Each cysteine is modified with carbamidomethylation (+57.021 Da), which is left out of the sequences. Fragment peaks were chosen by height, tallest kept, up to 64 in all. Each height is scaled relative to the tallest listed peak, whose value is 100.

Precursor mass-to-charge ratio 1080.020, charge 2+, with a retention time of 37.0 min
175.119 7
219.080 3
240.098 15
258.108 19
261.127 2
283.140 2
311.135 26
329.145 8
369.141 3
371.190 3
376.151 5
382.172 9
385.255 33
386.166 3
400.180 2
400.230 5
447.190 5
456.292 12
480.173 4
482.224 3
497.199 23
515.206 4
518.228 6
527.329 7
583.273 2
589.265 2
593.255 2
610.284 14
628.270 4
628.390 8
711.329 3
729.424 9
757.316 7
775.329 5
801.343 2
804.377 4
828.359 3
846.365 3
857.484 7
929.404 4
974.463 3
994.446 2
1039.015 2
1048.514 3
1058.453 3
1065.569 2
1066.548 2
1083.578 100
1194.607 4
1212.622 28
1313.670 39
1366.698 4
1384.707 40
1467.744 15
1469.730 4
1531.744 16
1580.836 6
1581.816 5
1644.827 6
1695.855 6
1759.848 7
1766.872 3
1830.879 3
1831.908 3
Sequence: EQAADLM[+15.9949]ATEPEQTTAAPLR [0.99]
PTMs: oxidation on M7
Molecular formula: C89H147N25O35S
Theoretical neutral mass: 2158.0212 Da
Explained intensity: 88%
Source protein: PPM-type phosphatase domain-containing protein (FRAAL6686, Q0RB79)
Protein positions: 211-230
Protein's organism: Frankia alni
Neutral mass: 2158.025 Da
Peak labels: 175.12 -> y1; 385.26 -> y3; 456.29 -> y4; 527.33 -> y5; 729.42 -> y7; 857.48 -> y8; 1083.58 -> y10; 1212.62 -> y11; 1313.67 -> y12; 1384.71 -> y13; 1531.74 -> y14; 1644.83 -> y15; 1759.85 -> y16; 1830.88 -> y17; 258.11 -> b2; 329.15 -> b3; 400.18 -> b4; 515.21 -> b5; 775.33 -> b7; 846.37 -> b8; 1065.57 -> y10-18; 1066.55 -> y10-17; 1194.61 -> y11-18; 1366.70 -> y13-18; 1467.74 -> y14-64; 1580.84 -> y15-64; 1695.86 -> y16-64; 240.10 -> b2-18; 311.14 -> b3-18; 382.17 -> b4-18; 497.20 -> b5-18; 610.28 -> b6-18; 711.33 -> b7-64; 757.32 -> b7-18; 828.36 -> b8-18; 929.40 -> b9-18; 1058.45 -> b10-18; 219.08 -> int M[+15.9949]A; 261.13 -> int LM[+15.9949]; 371.19 -> int AADL; 376.15 -> int DLM[+15.9949]; 386.17 -> int QAAD; 447.19 -> int ADLM[+15.9949]

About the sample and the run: Material from Frankia alni ACN14a was analysed. Sample details: strain: ACN14a. Cleavage enzyme: trypsin. The instrument in this experiment was Q Exactive.